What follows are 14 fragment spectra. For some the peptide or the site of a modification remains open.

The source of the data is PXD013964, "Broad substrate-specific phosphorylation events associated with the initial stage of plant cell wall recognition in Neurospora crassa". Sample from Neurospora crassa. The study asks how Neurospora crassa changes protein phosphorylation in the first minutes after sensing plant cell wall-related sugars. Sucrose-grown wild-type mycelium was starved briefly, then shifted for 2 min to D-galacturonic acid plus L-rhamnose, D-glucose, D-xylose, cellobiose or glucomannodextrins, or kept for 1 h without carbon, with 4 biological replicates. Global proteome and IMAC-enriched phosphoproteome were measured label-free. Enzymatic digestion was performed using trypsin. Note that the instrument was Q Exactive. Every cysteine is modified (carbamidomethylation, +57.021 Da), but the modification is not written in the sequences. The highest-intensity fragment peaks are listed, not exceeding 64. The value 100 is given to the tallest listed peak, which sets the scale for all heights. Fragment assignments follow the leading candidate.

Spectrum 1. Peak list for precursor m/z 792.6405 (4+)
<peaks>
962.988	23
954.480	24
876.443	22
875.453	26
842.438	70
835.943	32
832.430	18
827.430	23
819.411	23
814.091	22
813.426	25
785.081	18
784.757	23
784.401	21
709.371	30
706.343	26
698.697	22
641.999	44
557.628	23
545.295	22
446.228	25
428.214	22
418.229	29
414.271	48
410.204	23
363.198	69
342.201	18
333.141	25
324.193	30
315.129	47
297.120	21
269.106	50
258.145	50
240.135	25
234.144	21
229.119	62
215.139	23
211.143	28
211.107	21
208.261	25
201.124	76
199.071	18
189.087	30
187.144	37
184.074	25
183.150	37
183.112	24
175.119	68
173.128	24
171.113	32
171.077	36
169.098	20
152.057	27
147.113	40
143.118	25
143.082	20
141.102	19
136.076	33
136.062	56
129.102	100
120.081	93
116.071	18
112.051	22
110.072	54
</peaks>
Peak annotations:
m/z 175.119: y(1)+ +R
m/z 363.198: y(3)+ +ST
m/z 709.371: y(13)++
m/z 835.943: y(15)++ +PR
m/z 557.628: y(15)+++
m/z 189.087: b(2)+ +ST
m/z 333.141: b(4)+ +SG
m/z 446.228: b(5)+ +L
m/z 545.295: b(6)+ +V
m/z 827.430: y(15)-NH3++
m/z 171.077: b(2)-H2O+
m/z 315.129: b(4)-H2O+
m/z 428.214: b(5)-H2O+
m/z 875.453: b(19)-H3PO4++
m/z 418.229: a(5)+
m/z 240.135: SGL-H2O internal
m/z 258.145: SGL internal
m/z 120.081: imm F
What it could be:
1. STSGLVSSGTVGLPSS(ph)PRPGANRFPSLDSTR [50%]
2. STSGLVSSGTVGLPS(ph)SPRPGANRFPSLDSTR [10%]
3. STSGLVSS(ph)GTVGLPSSPRPGANRFPSLDSTR [10%]
4. STSGLVSSGT(ph)VGLPSSPRPGANRFPSLDSTR [10%]
5. none of these [20%]
Taxon: Neurospora crassa
Neutral mass: 3166.533 Da

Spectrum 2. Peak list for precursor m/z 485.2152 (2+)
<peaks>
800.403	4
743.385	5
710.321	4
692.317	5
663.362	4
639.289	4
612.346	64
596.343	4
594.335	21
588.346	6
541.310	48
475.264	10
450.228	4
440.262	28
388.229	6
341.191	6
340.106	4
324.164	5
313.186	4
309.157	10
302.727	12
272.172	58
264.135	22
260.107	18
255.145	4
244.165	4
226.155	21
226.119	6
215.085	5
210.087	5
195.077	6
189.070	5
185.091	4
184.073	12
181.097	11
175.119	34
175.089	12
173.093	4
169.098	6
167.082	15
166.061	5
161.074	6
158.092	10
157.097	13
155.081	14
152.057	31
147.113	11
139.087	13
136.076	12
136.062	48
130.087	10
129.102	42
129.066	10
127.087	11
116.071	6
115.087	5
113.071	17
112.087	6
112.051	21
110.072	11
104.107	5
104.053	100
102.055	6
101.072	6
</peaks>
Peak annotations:
m/z 175.119: y(1)+ +R
m/z 272.172: y(2)+ +P
m/z 710.321: y(6)+
m/z 260.107: b(2)+ +QM
m/z 158.092: y(1)-NH3+
m/z 255.145: y(2)-NH3+
m/z 612.346: y(6)-H3PO4+
m/z 692.317: y(6)-H2O+
m/z 743.385: y(7)-H3PO4+
m/z 101.072: a(1)+
m/z 104.053: imm M
m/z 112.087: imm R-NH3
What it could be:
1. QMT(ph)GVTPR [55%]
2. QMTGVT(ph)PR [45%]
Taxon: Neurospora crassa
Neutral mass: 968.416 Da

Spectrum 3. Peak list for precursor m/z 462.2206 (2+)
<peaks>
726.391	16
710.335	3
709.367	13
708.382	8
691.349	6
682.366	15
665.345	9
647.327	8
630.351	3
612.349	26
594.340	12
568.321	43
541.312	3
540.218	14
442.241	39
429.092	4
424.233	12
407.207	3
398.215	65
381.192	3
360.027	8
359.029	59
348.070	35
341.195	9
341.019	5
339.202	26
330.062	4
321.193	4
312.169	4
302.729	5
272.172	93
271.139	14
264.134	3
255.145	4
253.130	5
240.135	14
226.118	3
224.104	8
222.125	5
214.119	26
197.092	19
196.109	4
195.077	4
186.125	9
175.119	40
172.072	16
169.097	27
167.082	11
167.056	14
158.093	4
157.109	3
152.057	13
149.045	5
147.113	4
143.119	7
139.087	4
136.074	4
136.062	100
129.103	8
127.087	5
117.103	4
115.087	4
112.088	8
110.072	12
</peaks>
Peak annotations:
m/z 175.119: y(1)+ +R
m/z 272.172: y(2)+ +P
m/z 540.218: y(4)+ +TS(ph)
m/z 214.119: b(2)+ +VN
m/z 271.139: b(3)+ +G
m/z 157.109: y(1)-H2O+
m/z 158.093: y(1)-NH3+
m/z 255.145: y(2)-NH3+
m/z 341.195: y(3)-H3PO4+
m/z 442.241: y(4)-H3PO4+
m/z 612.349: y(6)-H3PO4+
m/z 726.391: y(7)-H3PO4+
m/z 196.109: b(2)-H2O+
m/z 197.092: b(2)-NH3+
m/z 253.130: b(3)-H2O+
m/z 186.125: a(2)+
m/z 112.088: imm R-NH3
What it could be:
1. VNGITS(ph)PR [98%]
Modified residues: phosphorylation on S6
Molecular formula: C35H63N12O15P
Theoretical neutral mass: 922.4273 Da
Precursor error: -0.8 ppm
Share of listed intensity explained: 34%
Taxon: Neurospora crassa
Neutral mass: 922.427 Da
Order not shown by the fragments: V1-N2, T5-S6

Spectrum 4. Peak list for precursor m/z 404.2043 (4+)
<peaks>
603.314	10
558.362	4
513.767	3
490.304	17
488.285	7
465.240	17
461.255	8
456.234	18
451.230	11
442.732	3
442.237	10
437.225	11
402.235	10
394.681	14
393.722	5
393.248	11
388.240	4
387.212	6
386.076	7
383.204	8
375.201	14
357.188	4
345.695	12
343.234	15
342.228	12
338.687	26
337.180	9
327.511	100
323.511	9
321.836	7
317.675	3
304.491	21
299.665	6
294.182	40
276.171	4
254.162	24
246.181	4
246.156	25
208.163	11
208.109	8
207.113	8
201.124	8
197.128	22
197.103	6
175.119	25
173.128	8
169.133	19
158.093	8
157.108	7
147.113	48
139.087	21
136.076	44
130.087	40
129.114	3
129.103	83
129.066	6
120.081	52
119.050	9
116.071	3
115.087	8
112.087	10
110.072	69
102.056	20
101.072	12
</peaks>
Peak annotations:
m/z 147.113: y(1)+ +K
m/z 294.182: y(2)+ +F
m/z 393.248: y(3)+ +V
m/z 197.128: y(3)++
m/z 490.304: y(4)+ +P
m/z 254.162: b(2)+ +RP
m/z 383.204: b(3)+ +E
m/z 338.687: b(5)++ +HR
m/z 387.212: b(6)++ +P
m/z 129.103: y(1)-H2O+
m/z 130.087: y(1)-NH3+
m/z 276.171: y(2)-H2O+
m/z 465.240: b(8)-H3PO4++
m/z 513.767: b(9)-H3PO4++
m/z 129.114: a(1)+
m/z 102.056: imm E
m/z 110.072: imm H
m/z 112.087: imm R-NH3
m/z 120.081: imm F
What it could be:
1. RPEHRPSS(ph)PPVFK [75%]
2. RPEHRPS(ph)SPPVFK [20%]
Taxon: Neurospora crassa
Neutral mass: 1612.788 Da

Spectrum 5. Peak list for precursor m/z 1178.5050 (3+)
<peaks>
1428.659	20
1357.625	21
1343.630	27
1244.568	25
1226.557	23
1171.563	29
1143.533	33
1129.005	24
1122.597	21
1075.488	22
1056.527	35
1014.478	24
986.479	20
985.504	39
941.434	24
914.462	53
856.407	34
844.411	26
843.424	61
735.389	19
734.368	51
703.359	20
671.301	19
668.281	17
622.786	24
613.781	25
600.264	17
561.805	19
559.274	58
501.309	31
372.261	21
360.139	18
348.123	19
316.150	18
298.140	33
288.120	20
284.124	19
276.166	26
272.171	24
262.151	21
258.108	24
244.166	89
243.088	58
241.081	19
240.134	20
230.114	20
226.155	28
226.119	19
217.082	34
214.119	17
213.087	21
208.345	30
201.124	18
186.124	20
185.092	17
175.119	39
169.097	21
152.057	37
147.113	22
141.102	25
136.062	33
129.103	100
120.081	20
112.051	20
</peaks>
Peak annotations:
m/z 147.113: y(1)+ +K
m/z 244.166: y(2)+ +P
m/z 372.261: y(3)+ +K
m/z 501.309: y(4)+ +E
m/z 703.359: y(6)+ +SD
m/z 559.274: b(5)+
m/z 856.407: b(8)+ +PAE
m/z 1014.478: b(10)+ +SA
m/z 1244.568: b(12)+ +ET
m/z 622.786: b(12)++
m/z 1343.630: b(13)+ +V
m/z 129.103: y(1)-H2O+
m/z 226.155: y(2)-H2O+
m/z 843.424: y(8)-H3PO4+
m/z 914.462: y(9)-H3PO4+
m/z 985.504: y(10)-H3PO4+
m/z 1056.527: y(11)-H3PO4+
m/z 1171.563: y(12)-H3PO4+
m/z 1357.625: y(14)-H3PO4+
m/z 1428.659: y(15)-H3PO4+
m/z 1226.557: b(12)-H2O+
m/z 613.781: b(12)-H2O++
m/z 986.479: a(10)+
m/z 214.119: AAA internal
m/z 258.108: ADA internal
m/z 288.120: AES internal
m/z 298.140: EPA internal
m/z 316.150: TVD internal
m/z 348.123: DTM internal
m/z 360.139: TEE internal
What it could be:
1. KATEEPAESAETVDTMDTTADADAAAAS(ph)SDEKPK [90%]
2. KATEEPAESAETVDTMDTTADADAAAASS(ph)DEKPK [10%]
Modified residues: phosphorylation on S28
Molecular formula: C139H226N37O66PS
Theoretical neutral mass: 3532.4924 Da
Precursor error: +0.2 ppm
Share of listed intensity explained: 53%
Taxon: Neurospora crassa
Neutral mass: 3532.493 Da
Order not shown by the fragments: K1-E5, P6-E8, S9-A10, E11-T12, D14-S28, S29-D30

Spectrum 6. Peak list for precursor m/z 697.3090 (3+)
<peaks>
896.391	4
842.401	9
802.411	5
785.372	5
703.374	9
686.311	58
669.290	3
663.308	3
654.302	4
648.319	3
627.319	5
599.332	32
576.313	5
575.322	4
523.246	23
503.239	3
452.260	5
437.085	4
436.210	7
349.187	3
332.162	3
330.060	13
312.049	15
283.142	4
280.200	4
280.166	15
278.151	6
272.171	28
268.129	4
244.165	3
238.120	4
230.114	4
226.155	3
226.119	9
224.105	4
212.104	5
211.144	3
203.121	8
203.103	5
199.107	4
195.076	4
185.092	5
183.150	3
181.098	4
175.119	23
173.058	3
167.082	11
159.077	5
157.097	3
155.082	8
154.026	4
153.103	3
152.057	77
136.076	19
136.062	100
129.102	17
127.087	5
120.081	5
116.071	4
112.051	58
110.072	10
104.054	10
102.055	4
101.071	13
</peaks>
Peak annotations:
m/z 175.119: y(1)+ +R
m/z 349.187: y(3)+ +SS
m/z 436.210: y(4)+ +S
m/z 523.246: y(5)+ +S
m/z 686.311: y(6)+ +Y
m/z 785.372: y(7)+ +V
m/z 842.401: y(8)+ +G
m/z 203.103: b(2)+ +TT
m/z 332.162: y(3)-NH3+
m/z 669.290: y(6)-NH3+
m/z 185.092: b(2)-H2O+
m/z 101.071: imm Q
m/z 136.076: imm Y
What it could be:
1. TTT(ph)PPIQGSGGGNGVYSSSSR [55%]
2. TTTPPIQGS(ph)GGGNGVYSSSSR [30%]
3. none of these [15%]
Taxon: Neurospora crassa
Neutral mass: 2088.905 Da

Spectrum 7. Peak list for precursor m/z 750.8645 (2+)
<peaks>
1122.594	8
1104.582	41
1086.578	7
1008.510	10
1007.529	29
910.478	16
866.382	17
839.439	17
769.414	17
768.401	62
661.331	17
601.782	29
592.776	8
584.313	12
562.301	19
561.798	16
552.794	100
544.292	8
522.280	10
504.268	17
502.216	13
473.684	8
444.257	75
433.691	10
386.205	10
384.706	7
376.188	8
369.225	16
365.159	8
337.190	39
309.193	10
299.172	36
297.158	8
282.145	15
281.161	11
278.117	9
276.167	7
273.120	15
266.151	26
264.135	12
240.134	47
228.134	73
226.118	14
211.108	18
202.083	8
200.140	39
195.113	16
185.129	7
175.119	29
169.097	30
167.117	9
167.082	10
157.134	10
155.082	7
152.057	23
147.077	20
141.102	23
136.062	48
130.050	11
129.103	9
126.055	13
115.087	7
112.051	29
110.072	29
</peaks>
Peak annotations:
m/z 175.119: y(1)+ +R
m/z 276.167: y(2)+ +T
m/z 444.257: y(4)+ +PA
m/z 866.382: y(8)+
m/z 433.691: y(8)++
m/z 601.782: y(12)++
m/z 228.134: b(2)+ +NL
m/z 299.172: b(3)+ +A
m/z 584.313: y(6)-H3PO4+
m/z 768.401: y(8)-H3PO4+
m/z 384.706: y(8)-H3PO4++
m/z 839.439: y(9)-H3PO4+
m/z 910.478: y(10)-H3PO4+
m/z 1007.529: y(11)-H3PO4+
m/z 504.268: y(11)-H3PO4++
m/z 1104.582: y(12)-H3PO4+
m/z 552.794: y(12)-H3PO4++
m/z 592.776: y(12)-H2O++
m/z 211.108: b(2)-NH3+
m/z 281.161: b(3)-H2O+
m/z 282.145: b(3)-NH3+
m/z 200.140: a(2)+
m/z 141.102: AP-CO internal
m/z 157.134: LA-CO internal
m/z 167.117: PP-CO internal
m/z 169.097: AP internal
m/z 185.129: LA internal
m/z 195.113: PP internal
m/z 240.134: PAA internal
m/z 266.151: APP internal
m/z 337.190: APPA internal
What it could be:
1. NLAPPAAPSAS(ph)PATR [95%]
Modified residues: phosphorylation on S11
Molecular formula: C61H102N19O23P
Theoretical neutral mass: 1499.7134 Da
Precursor error: +0.7 ppm
Share of listed intensity explained: 66%
Taxon: Neurospora crassa
Neutral mass: 1499.714 Da
Order not shown by the fragments: N1-L2, P4-A7, P8-S11, P12-A13

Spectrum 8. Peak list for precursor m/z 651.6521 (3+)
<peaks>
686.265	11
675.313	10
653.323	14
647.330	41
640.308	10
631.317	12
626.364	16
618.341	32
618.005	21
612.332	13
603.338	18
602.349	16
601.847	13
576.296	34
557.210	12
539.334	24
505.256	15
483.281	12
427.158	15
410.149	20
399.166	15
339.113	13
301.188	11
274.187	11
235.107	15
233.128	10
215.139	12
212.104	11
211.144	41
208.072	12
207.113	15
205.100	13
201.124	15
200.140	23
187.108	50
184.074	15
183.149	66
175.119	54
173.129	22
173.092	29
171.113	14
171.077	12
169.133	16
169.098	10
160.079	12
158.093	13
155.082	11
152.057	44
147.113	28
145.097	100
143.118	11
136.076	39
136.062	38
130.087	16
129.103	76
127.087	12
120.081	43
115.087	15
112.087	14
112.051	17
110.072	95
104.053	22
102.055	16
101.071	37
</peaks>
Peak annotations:
m/z 175.119: y(1)+ +R
m/z 539.334: y(5)+
m/z 626.364: y(6)+ +S
m/z 158.093: y(1)-NH3+
m/z 112.087: imm R-NH3
What it could be:
1. KLSRDDSASSS(ph)LSPVAPR [15%]
2. KLSRDDSASS(ph)SLSPVAPR [15%]
3. KLSRDDSAS(ph)SSLSPVAPR [10%]
4. KLS(ph)RDDSASSSLSPVAPR [10%]
5. none of these [50%]
Neutral mass: 1951.934 Da

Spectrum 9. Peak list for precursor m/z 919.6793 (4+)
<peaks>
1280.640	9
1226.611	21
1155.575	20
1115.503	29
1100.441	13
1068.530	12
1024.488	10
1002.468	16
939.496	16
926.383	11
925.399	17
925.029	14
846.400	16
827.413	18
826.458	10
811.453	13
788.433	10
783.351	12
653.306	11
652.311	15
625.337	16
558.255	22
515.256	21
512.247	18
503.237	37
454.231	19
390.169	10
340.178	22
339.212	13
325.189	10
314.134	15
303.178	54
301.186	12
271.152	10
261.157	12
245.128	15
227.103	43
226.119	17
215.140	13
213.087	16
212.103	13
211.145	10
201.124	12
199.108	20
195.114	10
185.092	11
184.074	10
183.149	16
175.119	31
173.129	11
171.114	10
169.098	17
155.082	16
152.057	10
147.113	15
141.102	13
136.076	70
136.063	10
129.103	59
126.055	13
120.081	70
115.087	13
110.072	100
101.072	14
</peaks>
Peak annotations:
m/z 175.119: y(1)+ +R
m/z 512.247: y(4)+ +SYS
m/z 625.337: y(5)+ +I
m/z 939.496: y(8)+ +QSV
m/z 1068.530: y(9)+ +E
m/z 1155.575: y(10)+ +S
m/z 1226.611: y(11)+ +A
m/z 1024.488: y(19)++
m/z 271.152: b(2)+ +RN
m/z 925.399: b(7)+
m/z 652.311: b(18)+++
m/z 245.128: y(2)-NH3+
m/z 340.178: b(3)-H3PO4+
m/z 503.237: b(4)-H3PO4+
m/z 827.413: b(7)-H3PO4+
m/z 1280.640: b(12)-H3PO4+
m/z 226.119: PGA internal
m/z 325.189: PIN internal
m/z 454.231: PGALD internal
m/z 101.072: imm Q
m/z 110.072: imm H
m/z 136.076: imm Y
What it could be:
1. RNS(ph)YPINPGALDLHAASPDDHQASEQSVISYSR [90%]
Modified residues: phosphorylation on S3
Molecular formula: C153H236N47O57P
Theoretical neutral mass: 3674.6751 Da
Precursor error: +3.5 ppm
Share of listed intensity explained: 41%
Taxon: Neurospora crassa
Neutral mass: 3674.688 Da
Order not shown by the fragments: R1-N2, S3-N7, P8-H14, A15-P18, D19-Q22, Q26-V28, S30-S32

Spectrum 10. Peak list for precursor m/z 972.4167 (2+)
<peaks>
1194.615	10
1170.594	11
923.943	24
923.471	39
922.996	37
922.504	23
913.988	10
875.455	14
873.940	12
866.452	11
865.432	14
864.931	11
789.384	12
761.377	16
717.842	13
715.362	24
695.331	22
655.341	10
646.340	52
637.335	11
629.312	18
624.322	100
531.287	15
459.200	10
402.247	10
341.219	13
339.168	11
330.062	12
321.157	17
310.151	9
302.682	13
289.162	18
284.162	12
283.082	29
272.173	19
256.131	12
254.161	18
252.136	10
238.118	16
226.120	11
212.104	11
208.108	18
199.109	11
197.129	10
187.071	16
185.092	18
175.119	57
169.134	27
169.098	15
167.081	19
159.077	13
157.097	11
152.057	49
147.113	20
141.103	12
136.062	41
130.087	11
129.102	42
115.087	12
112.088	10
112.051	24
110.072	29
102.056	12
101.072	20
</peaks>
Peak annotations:
m/z 175.119: y(1)+ +R
m/z 187.071: b(2)+ +AD
m/z 159.077: a(2)+
m/z 101.072: imm Q
m/z 110.072: imm H
m/z 112.088: imm R-NH3
What it could be:
1. ADQGGS(ph)NHGIARTSRT(ph)R [15%]
2. ADQGGS(ph)NHGIARTS(ph)RTR [15%]
3. ADQGGSNHGIARTS(ph)RT(ph)R [10%]
4. ADQGGS(ph)NHGIART(ph)SRTR [10%]
5. none of these [50%]
Neutral mass: 1942.819 Da

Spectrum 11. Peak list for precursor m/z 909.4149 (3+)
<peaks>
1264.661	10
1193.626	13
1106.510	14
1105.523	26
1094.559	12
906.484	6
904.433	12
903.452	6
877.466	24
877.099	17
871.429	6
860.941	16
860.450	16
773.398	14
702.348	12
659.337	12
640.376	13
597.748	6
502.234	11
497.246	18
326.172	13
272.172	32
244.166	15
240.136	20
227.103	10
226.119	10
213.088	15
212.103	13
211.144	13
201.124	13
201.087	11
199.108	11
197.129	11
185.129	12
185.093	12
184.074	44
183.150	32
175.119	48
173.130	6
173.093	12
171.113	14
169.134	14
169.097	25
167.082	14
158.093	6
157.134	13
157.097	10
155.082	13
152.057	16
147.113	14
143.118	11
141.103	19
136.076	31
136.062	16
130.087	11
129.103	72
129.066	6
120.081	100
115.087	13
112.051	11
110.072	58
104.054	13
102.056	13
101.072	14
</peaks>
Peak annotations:
m/z 175.119: y(1)+ +R
m/z 702.348: y(7)+
m/z 773.398: y(8)+ +A
m/z 904.433: y(9)+ +M
m/z 597.748: b(10)++
m/z 158.093: y(1)-NH3+
m/z 101.072: a(1)+
m/z 102.056: imm E
m/z 104.054: imm M
What it could be:
1. QRRDS(ph)STAPDLISDEAMAAAAEANR [25%]
2. QRRDSS(ph)TAPDLISDEAMAAAAEANR [20%]
3. QRRDSST(ph)APDLISDEAMAAAAEANR [10%]
4. none of these [45%]
Neutral mass: 2725.223 Da

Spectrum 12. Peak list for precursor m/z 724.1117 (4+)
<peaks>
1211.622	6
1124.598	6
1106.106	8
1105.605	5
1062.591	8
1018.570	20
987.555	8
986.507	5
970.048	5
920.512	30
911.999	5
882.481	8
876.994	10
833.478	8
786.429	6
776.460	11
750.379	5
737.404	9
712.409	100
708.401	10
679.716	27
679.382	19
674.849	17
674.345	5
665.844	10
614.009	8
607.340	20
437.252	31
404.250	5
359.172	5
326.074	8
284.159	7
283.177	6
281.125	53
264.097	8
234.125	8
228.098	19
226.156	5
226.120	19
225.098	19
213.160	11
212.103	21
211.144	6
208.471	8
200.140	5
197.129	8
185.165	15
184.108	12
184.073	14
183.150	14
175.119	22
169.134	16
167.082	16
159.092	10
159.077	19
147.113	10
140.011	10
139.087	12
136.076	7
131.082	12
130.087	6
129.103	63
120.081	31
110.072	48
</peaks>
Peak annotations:
m/z 175.119: y(1)+ +R
m/z 437.252: y(3)+ +VY
m/z 750.379: y(6)+ +PTD
m/z 607.340: y(10)++
m/z 712.409: y(12)++ +PL
m/z 776.460: y(13)++ +K
m/z 833.478: y(14)++ +N
m/z 876.994: y(15)++ +S
m/z 920.512: y(16)++ +S
m/z 614.009: y(16)+++
m/z 970.048: y(17)++ +V
m/z 1018.570: y(18)++ +P
m/z 679.382: y(18)+++
m/z 708.401: y(19)+++ +S
m/z 1105.605: y(20)++ +S
m/z 737.404: y(20)+++
m/z 786.429: y(21)+++ +F
m/z 159.077: b(2)+ +SA
m/z 326.074: b(3)+ +S(ph)
m/z 986.507: y(8)-NH3+
m/z 911.999: y(16)-NH3++
m/z 228.098: b(3)-H3PO4+
m/z 131.082: a(2)+
m/z 169.134: PV-CO internal
m/z 183.150: PL-CO internal
m/z 184.108: PN-CO internal
m/z 197.129: PV internal
m/z 211.144: PL internal
m/z 212.103: PN internal
m/z 226.156: KP internal
m/z 284.159: SPV internal
m/z 359.172: PNF internal
m/z 120.081: imm F
m/z 136.076: imm Y
m/z 679.716: y(18)+++ iso1
m/z 1106.106: y(20)++ iso1
What it could be:
1. SAS(ph)PNFSSPVSSNKPLPLPRPTDVYR [95%]
Modified residues: phosphorylation on S3
Molecular formula: C125H198N35O42P
Theoretical neutral mass: 2892.4171 Da
Precursor error: +0.2 ppm
Share of listed intensity explained: 57%
Taxon: Neurospora crassa
Neutral mass: 2892.418 Da
Order not shown by the fragments: S1-A2, P4-N5, P15-L16, P17-R20, P21-D23, V24-Y25

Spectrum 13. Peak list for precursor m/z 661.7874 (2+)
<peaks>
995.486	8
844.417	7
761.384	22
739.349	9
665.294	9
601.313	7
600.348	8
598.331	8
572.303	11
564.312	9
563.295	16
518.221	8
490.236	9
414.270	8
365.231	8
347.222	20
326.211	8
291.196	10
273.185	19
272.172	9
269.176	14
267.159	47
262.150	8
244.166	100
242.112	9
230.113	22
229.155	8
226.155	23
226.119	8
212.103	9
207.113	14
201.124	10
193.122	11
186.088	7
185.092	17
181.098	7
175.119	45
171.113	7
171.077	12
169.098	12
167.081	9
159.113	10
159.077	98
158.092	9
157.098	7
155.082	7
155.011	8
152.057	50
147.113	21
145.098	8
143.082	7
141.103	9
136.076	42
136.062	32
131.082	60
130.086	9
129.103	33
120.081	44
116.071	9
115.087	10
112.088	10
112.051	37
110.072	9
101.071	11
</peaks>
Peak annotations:
m/z 147.113: y(1)+ +K
m/z 244.166: y(2)+ +P
m/z 414.270: y(4)+ +GI
m/z 159.077: b(2)+ +SA
m/z 230.113: b(3)+ +A
m/z 129.103: y(1)-H2O+
m/z 130.086: y(1)-NH3+
m/z 226.155: y(2)-H2O+
m/z 761.384: y(7)-H3PO4+
m/z 995.486: y(9)-H3PO4+
m/z 212.103: b(3)-H2O+
m/z 131.082: a(2)+
m/z 120.081: imm F
m/z 136.076: imm Y
What it could be:
1. SAASFYS(ph)DGIPK [95%]
Modified residues: phosphorylation on S7
Molecular formula: C56H84N13O22P
Theoretical neutral mass: 1321.5591 Da
Precursor error: +0.8 ppm
Share of listed intensity explained: 43%
Taxon: Neurospora crassa
Neutral mass: 1321.560 Da
Order not shown by the fragments: S1-A2, S4-D8, G9-I10

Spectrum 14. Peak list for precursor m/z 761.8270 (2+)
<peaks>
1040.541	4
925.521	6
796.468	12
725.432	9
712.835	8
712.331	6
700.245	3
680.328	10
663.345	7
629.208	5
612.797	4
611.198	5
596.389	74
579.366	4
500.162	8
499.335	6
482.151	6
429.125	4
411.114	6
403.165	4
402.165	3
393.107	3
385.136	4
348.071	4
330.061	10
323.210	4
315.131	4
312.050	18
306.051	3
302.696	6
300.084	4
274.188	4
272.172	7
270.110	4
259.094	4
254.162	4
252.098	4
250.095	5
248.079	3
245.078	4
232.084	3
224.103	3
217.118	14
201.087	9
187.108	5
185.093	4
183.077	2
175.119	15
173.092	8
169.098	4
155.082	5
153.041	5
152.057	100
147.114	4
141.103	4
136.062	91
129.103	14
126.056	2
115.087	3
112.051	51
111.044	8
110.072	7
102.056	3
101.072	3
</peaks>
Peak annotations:
m/z 175.119: y(1)+ +R
m/z 274.188: y(2)+ +V
m/z 499.335: y(4)+ +PK
m/z 596.389: y(5)+ +P
m/z 725.432: y(6)+ +E
m/z 796.468: y(7)+ +A
m/z 925.521: y(8)+ +E
m/z 1040.541: y(9)+ +D
m/z 201.087: b(2)+ +AE
m/z 579.366: y(5)-NH3+
m/z 612.797: y(11)-H3PO4++
m/z 183.077: b(2)-H2O+
m/z 270.110: b(3)-H3PO4+
m/z 385.136: b(4)-H3PO4+
m/z 500.162: b(5)-H3PO4+
m/z 629.208: b(6)-H3PO4+
m/z 700.245: b(7)-H3PO4+
m/z 173.092: a(2)+
m/z 712.835: precursor-H3PO4++
m/z 323.210: PPK internal
m/z 102.056: imm E
What it could be:
1. AES(ph)DDEAEPPKVR [99%]
Modified residues: phosphorylation on S3
Molecular formula: C59H96N17O28P
Theoretical neutral mass: 1521.6348 Da
Precursor error: +3.0 ppm
Share of listed intensity explained: 29%
Taxon: Neurospora crassa
Neutral mass: 1521.639 Da
Order not shown by the fragments: A1-E2, S3-D4, P10-K11